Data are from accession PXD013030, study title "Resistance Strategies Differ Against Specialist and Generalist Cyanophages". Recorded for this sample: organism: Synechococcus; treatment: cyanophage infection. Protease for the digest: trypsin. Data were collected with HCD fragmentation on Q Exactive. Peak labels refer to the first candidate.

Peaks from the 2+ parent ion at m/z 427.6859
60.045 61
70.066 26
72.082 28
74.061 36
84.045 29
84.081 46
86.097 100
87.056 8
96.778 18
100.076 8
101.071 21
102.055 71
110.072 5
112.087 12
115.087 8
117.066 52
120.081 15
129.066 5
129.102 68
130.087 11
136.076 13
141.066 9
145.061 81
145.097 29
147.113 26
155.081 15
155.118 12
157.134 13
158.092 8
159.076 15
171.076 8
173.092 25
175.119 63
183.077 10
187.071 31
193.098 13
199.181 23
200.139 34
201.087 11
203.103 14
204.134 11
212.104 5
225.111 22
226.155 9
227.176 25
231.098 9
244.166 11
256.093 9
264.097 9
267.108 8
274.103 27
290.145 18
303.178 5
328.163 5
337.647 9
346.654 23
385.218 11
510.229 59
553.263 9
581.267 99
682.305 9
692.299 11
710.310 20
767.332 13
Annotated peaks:
  60.045 a1
  84.045 immonium E-H2O
  102.055 immonium E
  112.087 immonium R-NH3
  117.066 a2
  136.076 immonium Y
  145.061 b2
  158.092 y1-NH3
  175.119 y1
  256.093 b3-H2O
  274.103 b3
  346.654 y5-H2O++
  510.229 y3
  581.267 y4
  692.299 y5-H2O
  710.310 y5
  767.332 y6
Best hit: SGEAYD(+57.02)R, uncertain